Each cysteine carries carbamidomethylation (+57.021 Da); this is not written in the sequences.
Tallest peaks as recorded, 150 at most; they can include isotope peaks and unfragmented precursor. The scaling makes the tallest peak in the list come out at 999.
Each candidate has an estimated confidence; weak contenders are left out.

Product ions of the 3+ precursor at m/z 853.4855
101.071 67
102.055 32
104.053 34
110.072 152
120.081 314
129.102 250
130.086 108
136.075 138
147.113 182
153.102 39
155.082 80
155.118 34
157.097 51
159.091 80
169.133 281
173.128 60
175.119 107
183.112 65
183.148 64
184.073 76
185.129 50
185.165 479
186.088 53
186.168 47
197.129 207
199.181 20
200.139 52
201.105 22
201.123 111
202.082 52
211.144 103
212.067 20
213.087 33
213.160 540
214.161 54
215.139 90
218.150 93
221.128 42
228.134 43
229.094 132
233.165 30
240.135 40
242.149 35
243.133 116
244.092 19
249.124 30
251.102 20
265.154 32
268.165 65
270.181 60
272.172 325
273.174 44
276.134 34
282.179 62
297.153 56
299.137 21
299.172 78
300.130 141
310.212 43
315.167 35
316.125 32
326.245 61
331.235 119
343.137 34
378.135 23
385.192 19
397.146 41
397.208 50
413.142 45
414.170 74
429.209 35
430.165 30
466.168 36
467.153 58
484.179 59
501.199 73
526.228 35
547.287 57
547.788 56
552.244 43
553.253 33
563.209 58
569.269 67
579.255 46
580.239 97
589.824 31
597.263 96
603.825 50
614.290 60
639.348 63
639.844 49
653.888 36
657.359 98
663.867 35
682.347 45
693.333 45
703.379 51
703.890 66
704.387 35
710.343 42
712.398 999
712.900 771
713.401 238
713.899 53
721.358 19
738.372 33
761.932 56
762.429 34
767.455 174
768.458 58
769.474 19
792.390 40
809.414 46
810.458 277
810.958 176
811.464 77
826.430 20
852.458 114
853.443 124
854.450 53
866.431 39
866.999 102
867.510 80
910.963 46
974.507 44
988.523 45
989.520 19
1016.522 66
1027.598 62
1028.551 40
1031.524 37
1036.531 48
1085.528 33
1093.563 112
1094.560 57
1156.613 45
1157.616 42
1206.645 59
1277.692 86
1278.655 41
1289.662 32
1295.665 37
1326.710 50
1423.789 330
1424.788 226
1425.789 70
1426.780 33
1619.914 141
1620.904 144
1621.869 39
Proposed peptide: IVLSNNNALPVPGLETLRPNDLAK (99%)
Elemental formula: C113H192N32O35
Calculated mass: 2557.4228 Da
Matched intensity: 62%
Bond coverage: 12 of 23
Protein: Small ribosomal subunit protein mS29 (rsm23, Q7SD06)
Residues: 88-111
Precursor neutral mass: 2557.435 Da
Residues whose order the peaks leave open: I1-V2, S4-A8, G13-E15, T16-R18, P19-D21
Ions assigned:
147.113: y1
218.150: y2
331.235: y3
657.359: y6
1027.598: y9
663.867: y12(2+)
1423.789: y13
712.398: y13(2+)
761.932: y14(2+)
1619.914: y15
810.458: y15(2+)
866.999: y16(2+)
213.160: b2
326.245: b3
826.430: b8
129.102: y1-18
130.086: y1-17
200.139: y2-18
201.123: y2-17
639.348: y6-18
703.890: y13-17(2+)
738.372: b7-17
809.414: b8-17
185.165: a2
155.082: internal PG
169.133: internal PV-28
183.148: internal LP-28
184.073: internal SN-18
185.129: internal AL
186.088: internal NA
197.129: internal PV
202.082: internal SN
211.144: internal LP
215.139: internal TL
229.094: internal NN
243.133: internal LE
268.165: internal PGL
282.179: internal ALP
297.153: internal LSN-18
299.172: internal NAL
300.130: internal NNA
310.212: internal LPV
315.167: internal LSN
316.125: internal SNN
343.137: internal NNN
397.208: internal PGLE
414.170: internal NNNA
429.209: internal LSNN
430.165: internal SNNN
102.055: imm(E)
186.168: a2 isotope
214.161: b2 isotope
704.387: y13-17(2+) isotope
712.900: y13(2+) isotope
713.401: y13(2+) 2nd isotope
713.899: y13(2+) 3rd isotope
762.429: y14(2+) isotope
810.958: y15(2+) isotope
811.464: y15(2+) 2nd isotope
1424.788: y13 isotope
1425.789: y13 2nd isotope
1426.780: y13 3rd isotope
1620.904: y15 isotope

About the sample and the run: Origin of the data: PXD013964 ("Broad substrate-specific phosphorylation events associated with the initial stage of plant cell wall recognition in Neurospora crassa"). Source species: Neurospora crassa. Recorded for this sample: strain: FGSC 2489; genotype: wild type; medium: Vogel's salts, pre-grown on 2% sucrose; treatment: glucomannodextrins; dose: 2 mM; time: 2 minute. Enzyme: trypsin. These spectra were measured on Q Exactive.